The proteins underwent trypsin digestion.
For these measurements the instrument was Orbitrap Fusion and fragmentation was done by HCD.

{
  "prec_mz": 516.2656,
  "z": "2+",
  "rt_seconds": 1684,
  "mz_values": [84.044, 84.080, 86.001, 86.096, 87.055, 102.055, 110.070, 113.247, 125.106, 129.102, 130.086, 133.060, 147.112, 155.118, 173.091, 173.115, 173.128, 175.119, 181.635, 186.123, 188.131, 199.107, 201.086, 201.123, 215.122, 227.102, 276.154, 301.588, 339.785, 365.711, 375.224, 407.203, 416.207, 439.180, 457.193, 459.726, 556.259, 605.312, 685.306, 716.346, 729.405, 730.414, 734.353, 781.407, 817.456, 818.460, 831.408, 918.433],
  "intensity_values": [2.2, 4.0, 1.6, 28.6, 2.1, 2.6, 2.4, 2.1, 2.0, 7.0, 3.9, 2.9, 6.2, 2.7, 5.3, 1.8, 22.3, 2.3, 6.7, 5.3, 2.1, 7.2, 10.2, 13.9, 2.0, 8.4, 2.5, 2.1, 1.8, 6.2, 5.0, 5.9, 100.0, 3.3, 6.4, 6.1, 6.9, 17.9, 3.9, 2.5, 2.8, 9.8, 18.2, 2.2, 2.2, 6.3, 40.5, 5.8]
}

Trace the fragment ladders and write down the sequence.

The precursor has m/z 516.2656 and charge 2+, which gives a neutral mass of 1030.517 Da.

The y ladder begins at 19.018 (water plus a proton) and is read from the C-terminus:
y1 147.112: +128.094 = K
y2 276.154: +129.042 = E
y3 375.224: +99.070 = V
y5 605.312: +230.088 = tentatively E + T, order unknown
y6 734.353: +129.041 = E
y7 831.408: +97.055 = P
y8 918.433: +87.025 = S
Last y ion to MH+: 113.09 = L/I

Reading, N- to C-terminus: LSPE[230.088]VEK (unresolved stretches are given as masses). Each L may be isoleucine.

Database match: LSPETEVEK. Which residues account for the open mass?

TE accounts for the 230.088 gap (calc. 230.090).
The whole peptide comes to 1030.518 Da, against 1030.517 measured.

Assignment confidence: 99%
Fragment assignments: y1+ at 147.11, y2+ at 276.15, y3+ at 375.22, y5+ at 605.31, y6+ at 734.35, y7+ at 831.41, y7++ at 416.21, y8+ at 918.43, y8++ at 459.73, b2+ at 201.12, y1-H2O+ at 129.10, y1-NH3+ at 130.09, y6-H2O+ at 716.35, y7-H2O++ at 407.20, a2+ at 173.13, internal-PE-CO at 199.11, internal-PE at 227.10, internal-PETE at 457.19, internal-PETEV at 556.26, internal-PETEVE at 685.31, immonium E-H2O at 84.04, immonium K-NH3 at 84.08, immonium L/I at 86.10, immonium E at 102.06